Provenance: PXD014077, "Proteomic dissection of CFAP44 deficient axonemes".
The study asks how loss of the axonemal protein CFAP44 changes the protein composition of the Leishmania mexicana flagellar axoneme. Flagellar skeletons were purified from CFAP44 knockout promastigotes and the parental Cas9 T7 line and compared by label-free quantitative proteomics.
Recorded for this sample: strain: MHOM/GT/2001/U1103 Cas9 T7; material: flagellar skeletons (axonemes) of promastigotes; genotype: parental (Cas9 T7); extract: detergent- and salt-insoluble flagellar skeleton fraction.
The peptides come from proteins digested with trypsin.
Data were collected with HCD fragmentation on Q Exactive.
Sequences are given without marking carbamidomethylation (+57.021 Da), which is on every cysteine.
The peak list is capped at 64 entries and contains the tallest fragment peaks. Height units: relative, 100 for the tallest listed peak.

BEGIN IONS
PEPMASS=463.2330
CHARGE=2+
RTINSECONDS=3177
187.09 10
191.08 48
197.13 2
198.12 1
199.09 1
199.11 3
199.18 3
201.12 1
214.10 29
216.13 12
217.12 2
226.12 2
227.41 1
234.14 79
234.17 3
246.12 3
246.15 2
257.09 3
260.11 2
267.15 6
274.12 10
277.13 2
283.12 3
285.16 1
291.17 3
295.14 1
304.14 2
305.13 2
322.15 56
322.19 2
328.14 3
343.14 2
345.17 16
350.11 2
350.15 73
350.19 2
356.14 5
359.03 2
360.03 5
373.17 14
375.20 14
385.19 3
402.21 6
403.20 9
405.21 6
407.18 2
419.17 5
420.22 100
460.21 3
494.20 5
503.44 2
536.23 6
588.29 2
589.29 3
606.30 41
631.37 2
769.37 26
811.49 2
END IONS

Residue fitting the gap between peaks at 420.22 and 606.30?
Spacing 186.08 -> tryptophan (W), residue mass 186.08.

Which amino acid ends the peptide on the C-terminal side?
Residue: lysine (K).

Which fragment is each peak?
216.13 is y2-H2O, 217.12 is y2-NH3, 234.14 is y2, 246.12 is int. WS-CO, 274.12 is int. WS, 295.14 is y4-NH3 2+, 322.15 is int. YW-CO, 345.17 is int. WW-CO, 350.15 is int. YW, 373.17 is int. WW, 385.19 is y5 2+, 402.21 is y3-H2O, 403.20 is y3-NH3, 420.22 is y3, 536.23 is int. YWW, 588.29 is y4-H2O, 606.30 is y4, 769.37 is y5

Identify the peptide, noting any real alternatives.
GVYWWSK (high, 98%)

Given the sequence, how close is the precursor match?
theoretical_mz=463.2320; error=+2.2 ppm.